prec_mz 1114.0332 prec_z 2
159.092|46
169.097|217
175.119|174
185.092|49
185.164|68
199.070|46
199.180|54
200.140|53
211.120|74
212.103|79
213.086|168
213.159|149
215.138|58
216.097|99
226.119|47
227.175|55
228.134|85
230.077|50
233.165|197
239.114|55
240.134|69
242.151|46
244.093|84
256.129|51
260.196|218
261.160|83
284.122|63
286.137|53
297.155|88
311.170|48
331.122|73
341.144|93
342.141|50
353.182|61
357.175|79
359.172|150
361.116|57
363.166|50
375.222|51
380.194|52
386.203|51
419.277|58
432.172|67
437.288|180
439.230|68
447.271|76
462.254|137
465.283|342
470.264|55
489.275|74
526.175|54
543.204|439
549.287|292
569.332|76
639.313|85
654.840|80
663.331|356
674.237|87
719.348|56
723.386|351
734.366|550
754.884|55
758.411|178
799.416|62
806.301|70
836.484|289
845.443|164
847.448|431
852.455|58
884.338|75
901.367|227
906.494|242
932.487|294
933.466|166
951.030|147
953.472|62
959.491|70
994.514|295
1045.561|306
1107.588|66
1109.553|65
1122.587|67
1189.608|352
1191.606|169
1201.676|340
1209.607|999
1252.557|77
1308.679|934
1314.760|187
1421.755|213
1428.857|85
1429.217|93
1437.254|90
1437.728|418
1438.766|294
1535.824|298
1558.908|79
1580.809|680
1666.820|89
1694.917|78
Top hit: ETTNDMNIVSQFLANSSDLK
Confidence: almost certain
PTMs: none; Elemental formula: C93H151N25O36S; Precursor error: +2.0 ppm; Bonds covered: 13 of 19; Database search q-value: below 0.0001; Source protein: ATP synthase CF1 delta subunit (atpD, G9FIC3); Residues the ladder does not order: E1-D5, M6-N7, L19-K20
Fragment assignments: 213.086 (b2-18); 260.196 (y2); 331.122 (internal-TND); 359.172 (internal-MNI); 361.116 (internal-NDM); 363.166 (internal-SQF); 375.222 (y3); 386.203 (internal-LANS); 432.172 (internal-TTND); 462.254 (y4); 543.204 (b5-18); 549.287 (y5); 654.840 (y12(2+)); 663.331 (y6); 674.237 (b6-18); 734.366 (y7); 806.301 (b7); 847.448 (y8); 901.367 (b8-18); 994.514 (y9); 1122.587 (y10); 1191.606 (y11-18); 1209.607 (y11); 1308.679 (y12); 1421.755 (y13); 1666.820 (y15)

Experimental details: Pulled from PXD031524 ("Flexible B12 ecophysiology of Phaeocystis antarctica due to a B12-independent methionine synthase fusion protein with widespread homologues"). The sample material stems from Phaeocystis antarctica. Peptides were generated by digestion with trypsin. Instrument used: Q Exactive.